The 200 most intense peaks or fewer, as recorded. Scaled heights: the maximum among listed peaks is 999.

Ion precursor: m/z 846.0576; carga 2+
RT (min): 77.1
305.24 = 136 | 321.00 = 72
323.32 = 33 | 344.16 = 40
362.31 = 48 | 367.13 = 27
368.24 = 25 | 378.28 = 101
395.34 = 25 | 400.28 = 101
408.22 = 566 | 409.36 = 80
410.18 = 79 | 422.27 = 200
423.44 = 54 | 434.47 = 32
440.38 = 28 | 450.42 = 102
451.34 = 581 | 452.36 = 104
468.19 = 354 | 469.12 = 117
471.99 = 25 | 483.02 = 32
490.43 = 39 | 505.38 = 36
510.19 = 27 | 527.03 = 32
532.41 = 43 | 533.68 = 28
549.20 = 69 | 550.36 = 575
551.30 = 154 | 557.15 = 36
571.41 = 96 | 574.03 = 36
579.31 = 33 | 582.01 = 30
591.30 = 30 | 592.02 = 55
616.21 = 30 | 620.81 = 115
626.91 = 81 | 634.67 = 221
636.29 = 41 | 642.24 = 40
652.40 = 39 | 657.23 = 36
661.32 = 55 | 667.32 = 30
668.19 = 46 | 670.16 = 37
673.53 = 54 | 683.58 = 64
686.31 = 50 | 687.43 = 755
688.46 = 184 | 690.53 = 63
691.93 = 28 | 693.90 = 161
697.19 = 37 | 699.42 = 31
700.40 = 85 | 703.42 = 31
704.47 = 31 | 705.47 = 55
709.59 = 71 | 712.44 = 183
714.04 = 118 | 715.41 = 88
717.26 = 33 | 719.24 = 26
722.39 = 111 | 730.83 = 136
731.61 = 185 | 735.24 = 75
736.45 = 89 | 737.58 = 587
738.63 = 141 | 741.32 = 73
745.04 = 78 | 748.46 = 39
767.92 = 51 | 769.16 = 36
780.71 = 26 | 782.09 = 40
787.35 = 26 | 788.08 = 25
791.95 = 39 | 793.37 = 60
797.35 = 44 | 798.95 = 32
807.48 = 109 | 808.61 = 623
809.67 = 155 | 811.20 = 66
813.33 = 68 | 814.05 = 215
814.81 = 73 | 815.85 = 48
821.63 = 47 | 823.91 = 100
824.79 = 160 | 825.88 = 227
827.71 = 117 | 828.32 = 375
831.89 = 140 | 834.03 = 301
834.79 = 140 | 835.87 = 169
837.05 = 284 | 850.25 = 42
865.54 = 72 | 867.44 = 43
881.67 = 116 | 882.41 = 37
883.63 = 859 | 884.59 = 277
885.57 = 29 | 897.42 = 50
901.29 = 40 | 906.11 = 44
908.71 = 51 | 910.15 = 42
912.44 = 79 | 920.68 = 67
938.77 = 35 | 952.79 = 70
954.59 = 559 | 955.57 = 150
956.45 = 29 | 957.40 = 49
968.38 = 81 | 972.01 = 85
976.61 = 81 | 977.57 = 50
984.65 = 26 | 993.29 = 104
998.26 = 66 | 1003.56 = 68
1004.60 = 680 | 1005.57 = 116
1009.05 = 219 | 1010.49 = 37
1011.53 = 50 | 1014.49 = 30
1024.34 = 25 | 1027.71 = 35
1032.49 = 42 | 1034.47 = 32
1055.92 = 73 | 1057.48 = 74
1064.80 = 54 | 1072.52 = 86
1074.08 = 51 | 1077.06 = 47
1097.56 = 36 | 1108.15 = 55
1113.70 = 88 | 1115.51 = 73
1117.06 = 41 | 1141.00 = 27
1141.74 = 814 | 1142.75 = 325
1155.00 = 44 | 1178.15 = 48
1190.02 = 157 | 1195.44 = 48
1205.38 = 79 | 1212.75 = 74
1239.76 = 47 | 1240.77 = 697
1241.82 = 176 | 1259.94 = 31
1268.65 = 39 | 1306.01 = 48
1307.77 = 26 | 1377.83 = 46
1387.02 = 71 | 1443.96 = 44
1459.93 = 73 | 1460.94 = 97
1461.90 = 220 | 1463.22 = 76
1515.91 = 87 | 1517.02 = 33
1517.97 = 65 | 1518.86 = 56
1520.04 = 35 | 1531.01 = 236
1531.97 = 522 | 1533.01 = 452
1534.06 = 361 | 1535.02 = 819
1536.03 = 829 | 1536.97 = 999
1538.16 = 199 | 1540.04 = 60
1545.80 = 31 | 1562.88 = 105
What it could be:
  (+304.21)-K(+304.21)APVHVK(+304.21) (85%)
Elemental formula: C60[13C]21H138N14[15N]6O17
Calculated mass: 1690.1075 Da
Mass error: -4.1 ppm
Explained intensity: 35%
Bond coverage: 5 of 6
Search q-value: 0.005
Protein match: Bifunctional glutamate/proline--tRNA ligase (EPRS1, P07814)
Order not shown by the fragments: P3-V4
Fragment matches:
| m/z | ion |
|---|---|
| 451.34 | y1+ |
| 452.36 | y1+ isotope |
| 532.41 | y2-H2O+ |
| 550.36 | y2+ |
| 551.30 | y2+ isotope |
| 571.41 | b5++ |
| 687.43 | y3+ |
| 688.46 | y3+ isotope |
| 709.59 | a1+ |
| 737.58 | b1+ |
| 738.63 | b1+ isotope |
| 808.61 | b2+ |
| 809.67 | b2+ isotope |
| 837.05 | parent-H2O++ |
| 883.63 | y5+ |
| 884.59 | y5+ isotope |
| 954.59 | y6+ |
| 955.57 | y6+ isotope |
| 1004.60 | b4+ |
| 1005.57 | b4+ isotope |
| 1113.70 | a5+ |
| 1141.74 | b5+ |
| 1142.75 | b5+ isotope |
| 1240.77 | b6+ |
| 1241.82 | b6+ isotope |

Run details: The sample comes from Homo sapiens. Protein cleavage by trypsin. Instrument: Orbitrap Fusion (fragmentation by CID). Expect fragment mass errors of up to 0.5 m/z.